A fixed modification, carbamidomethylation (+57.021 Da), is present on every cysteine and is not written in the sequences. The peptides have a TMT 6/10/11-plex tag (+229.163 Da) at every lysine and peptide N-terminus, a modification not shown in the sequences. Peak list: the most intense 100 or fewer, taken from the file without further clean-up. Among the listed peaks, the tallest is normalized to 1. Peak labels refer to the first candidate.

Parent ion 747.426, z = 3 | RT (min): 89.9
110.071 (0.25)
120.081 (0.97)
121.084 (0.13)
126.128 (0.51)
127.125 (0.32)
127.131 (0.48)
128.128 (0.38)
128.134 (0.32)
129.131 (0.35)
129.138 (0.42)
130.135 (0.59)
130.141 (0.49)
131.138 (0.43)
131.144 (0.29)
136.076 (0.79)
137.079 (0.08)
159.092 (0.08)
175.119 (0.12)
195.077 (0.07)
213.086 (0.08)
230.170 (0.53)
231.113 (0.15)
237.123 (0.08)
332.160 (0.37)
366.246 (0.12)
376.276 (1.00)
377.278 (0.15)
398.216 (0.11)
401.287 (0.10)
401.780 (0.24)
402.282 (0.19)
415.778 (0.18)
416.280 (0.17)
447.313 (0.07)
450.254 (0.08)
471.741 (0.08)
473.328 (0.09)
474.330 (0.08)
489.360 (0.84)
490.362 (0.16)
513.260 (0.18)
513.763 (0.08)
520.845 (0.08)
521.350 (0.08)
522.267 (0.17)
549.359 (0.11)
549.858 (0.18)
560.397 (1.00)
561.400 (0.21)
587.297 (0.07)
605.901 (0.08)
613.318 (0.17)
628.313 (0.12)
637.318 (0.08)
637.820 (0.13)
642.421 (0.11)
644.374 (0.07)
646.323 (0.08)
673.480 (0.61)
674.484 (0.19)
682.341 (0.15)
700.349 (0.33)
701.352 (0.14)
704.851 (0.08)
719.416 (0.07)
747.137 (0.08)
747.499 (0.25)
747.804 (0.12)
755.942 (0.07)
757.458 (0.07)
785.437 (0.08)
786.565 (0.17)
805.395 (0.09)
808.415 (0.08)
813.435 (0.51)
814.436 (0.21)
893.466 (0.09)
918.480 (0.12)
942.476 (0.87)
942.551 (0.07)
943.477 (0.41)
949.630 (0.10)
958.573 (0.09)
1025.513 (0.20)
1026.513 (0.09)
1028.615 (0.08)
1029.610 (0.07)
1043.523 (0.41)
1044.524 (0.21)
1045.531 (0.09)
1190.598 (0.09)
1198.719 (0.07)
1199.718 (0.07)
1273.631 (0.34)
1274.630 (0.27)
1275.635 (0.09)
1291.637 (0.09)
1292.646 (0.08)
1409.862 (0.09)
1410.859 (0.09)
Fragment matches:
376.28 → y1
489.36 → y2
560.40 → y3
673.48 → y4
786.57 → y5
949.63 → y6
450.25 → b2
613.32 → b3
700.35 → b4
813.44 → b5
942.48 → b6
1043.52 → b7
1190.60 → b8
1291.64 → b9
682.34 → b4-H2O
1025.51 → b7-H2O
1273.63 → b9-H2O
785.44 → a5
120.08 → imm(F)
136.08 → imm(Y)
230.17 → cleaved tag
126.13 → reporter ion
127.13 → reporter ion
127.13 → reporter ion
128.13 → reporter ion
128.13 → reporter ion
129.13 → reporter ion
129.14 → reporter ion
130.14 → reporter ion
130.14 → reporter ion
131.14 → reporter ion
131.14 → reporter ion
121.08 → imm(F) isotope
137.08 → imm(Y) isotope
377.28 → y1 isotope
490.36 → y2 isotope
561.40 → y3 isotope
674.48 → y4 isotope
701.35 → b4 isotope
814.44 → b5 isotope
943.48 → b6 isotope
1026.51 → b7-H2O isotope
1044.52 → b7 isotope
1045.53 → b7 2nd isotope
1274.63 → b9-H2O isotope
1275.64 → b9-H2O 2nd isotope
1292.65 → b9 isotope
Leading candidate: GYYSLETFTYLLALK (confidence 99%)
Molecular formula: C103[13C]8H168N18[15N]2O28
Monoisotopic mass: 2239.2546 Da
Intensity explained: 73%
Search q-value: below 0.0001
Protein: Serine/threonine-protein phosphatase 6 catalytic subunit (Ppp6c, Q9CQR6)
Organism: Mus musculus
Residues the ladder does not order: G1-Y2

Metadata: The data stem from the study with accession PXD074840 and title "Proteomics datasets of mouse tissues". The material is from Mus musculus. Recorded for this sample: strain: C57BL/6N; sex: male and female mixed in TMT set. enzyme=trypsin. Fragment spectra were generated by HCD and measured on Orbitrap Exploris 240.